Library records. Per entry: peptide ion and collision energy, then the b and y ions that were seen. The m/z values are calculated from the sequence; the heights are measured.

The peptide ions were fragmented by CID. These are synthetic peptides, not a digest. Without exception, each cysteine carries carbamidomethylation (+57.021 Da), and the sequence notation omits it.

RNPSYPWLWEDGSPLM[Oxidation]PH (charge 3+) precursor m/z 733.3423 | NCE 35
228.1217 1 b(4)++
253.1295 10 y(2)+
257.1281 1 y(4)++
271.1513 1 b(2)+
305.6545 6 y(5)++
349.1705 2 y(6)++
358.1797 2 b(6)++
377.6812 1 y(7)++
400.1649 13 y(3)+
435.1947 1 y(8)++
451.2194 3 b(7)++
455.2361 2 b(4)+
499.7160 3 y(9)++
507.7614 21 b(8)++
513.2490 2 y(4)+
592.7557 23 y(10)++
600.8011 35 b(9)++
610.3018 89 y(5)+
618.2994 25 b(5)+
649.2977 8 y(11)++
665.3224 43 b(10)++
697.3338 15 y(6)+
715.3522 10 b(6)+
722.8359 26 b(11)++
742.3373 4 y(12)++
751.3466 15 b(12)++
754.3552 18 y(7)+
790.8638 19 y(13)++
794.8626 100 b(13)++
843.3890 2 b(14)++
869.3822 26 y(8)+
872.3954 4 y(14)++
899.9310 38 b(15)++
901.4315 24 b(7)+
964.4378 28 y(16)++
973.4487 83 b(16)++
998.4247 17 y(9)+
1014.5156 29 b(8)+
1021.9751 1 b(17)++
1184.5040 11 y(10)+
1200.5948 4 b(9)+
1297.5881 1 y(11)+
1329.6375 1 b(10)+
1444.6644 1 b(11)+
1483.6675 1 y(12)+
1501.6859 1 b(12)+
1580.7202 1 y(13)+
1588.7179 2 b(13)+

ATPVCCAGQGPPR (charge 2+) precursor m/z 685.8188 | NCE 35
270.1448 1 b(3)+
272.1717 1 y(2)+
306.1666 1 y(6)++
369.2133 7 b(4)+
369.2245 7 y(3)+
426.2459 8 y(4)+
501.7159 2 y(9)++
529.2439 1 b(5)+
551.2501 1 y(10)++
554.3045 1 y(5)+
599.7764 100 y(11)++
611.3260 3 y(6)+
650.3003 1 y(12)++
682.3631 1 y(7)+
760.3116 1 b(7)+
817.3331 1 b(8)+
842.3937 3 y(8)+
945.3917 5 b(9)+
1002.4131 13 b(10)+
1002.4244 13 y(9)+
1099.4659 1 b(11)+
1101.4928 1 y(10)+
1196.5187 1 b(12)+
1198.5455 2 y(11)+

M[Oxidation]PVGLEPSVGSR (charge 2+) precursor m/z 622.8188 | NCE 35
175.1190 1 y(1)+
245.0954 10 b(2)+
262.1510 4 y(2)+
301.6665 1 y(6)++
319.1725 8 y(3)+
344.1638 18 b(3)+
366.1878 1 y(7)++
401.1853 7 b(4)+
418.2408 2 y(4)+
422.7298 2 y(8)++
451.2405 1 y(9)++
500.7747 10 y(10)++
505.2729 3 y(5)+
514.2694 17 b(5)+
549.3011 12 y(11)++
602.3256 100 y(6)+
643.3120 20 b(6)+
731.3682 44 y(7)+
740.3647 1 b(7)+
827.3968 1 b(8)+
844.4523 17 y(8)+
901.4738 84 y(9)+
926.4652 3 b(9)+
983.4866 1 b(10)+
1000.5422 19 y(10)+
1070.5187 1 b(11)+
1097.5950 4 y(11)+

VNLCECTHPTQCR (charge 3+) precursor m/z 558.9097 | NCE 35
175.1190 1 y(1)+
214.1186 11 b(2)+
232.1077 1 y(3)++
327.2027 8 b(3)+
331.1580 2 y(5)++
335.1496 1 y(2)+
399.6874 1 y(6)++
450.2112 3 y(7)++
463.2082 1 y(3)+
487.2333 1 b(4)+
507.7102 1 b(8)++
530.2266 10 y(8)++
564.2559 1 y(4)+
594.7479 21 y(9)++
606.7604 1 b(10)++
616.2759 1 b(5)+
661.3086 4 y(5)+
670.7897 1 b(11)++
674.7632 55 y(10)++
731.3052 100 y(11)++
776.3066 1 b(6)+
788.3267 17 y(12)++
798.3676 1 y(6)+
877.3542 1 b(7)+
899.4152 1 y(7)+
1014.4131 1 b(8)+
1188.4884 1 y(9)+